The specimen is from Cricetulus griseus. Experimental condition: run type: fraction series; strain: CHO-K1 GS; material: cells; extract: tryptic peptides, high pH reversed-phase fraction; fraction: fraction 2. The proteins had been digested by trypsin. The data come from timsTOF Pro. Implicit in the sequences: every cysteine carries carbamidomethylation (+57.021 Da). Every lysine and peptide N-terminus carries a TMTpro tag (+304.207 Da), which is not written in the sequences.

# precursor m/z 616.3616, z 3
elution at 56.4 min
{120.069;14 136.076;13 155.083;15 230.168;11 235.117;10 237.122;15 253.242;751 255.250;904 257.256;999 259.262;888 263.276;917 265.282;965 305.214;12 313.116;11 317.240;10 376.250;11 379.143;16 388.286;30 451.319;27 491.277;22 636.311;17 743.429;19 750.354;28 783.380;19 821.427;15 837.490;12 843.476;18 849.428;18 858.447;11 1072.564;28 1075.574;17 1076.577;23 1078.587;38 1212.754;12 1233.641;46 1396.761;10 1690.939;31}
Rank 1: ESDNVKDK, 90%
Modifications: only the fixed ones
Molecular formula: C61[13C]21H138N14[15N]6O26
Calculated mass: 1846.0618 Da
Bonds covered: 4 of 7
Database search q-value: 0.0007
Protein's organism: Cricetulus griseus
Stretches of unproven order: E1-D3, K6-D7
Peak annotations: 750.354 b4 | 451.319 y1 | 849.428 b5 | 636.311 b3 | 821.427 a5 | 305.214 whole tag | 1396.761 b7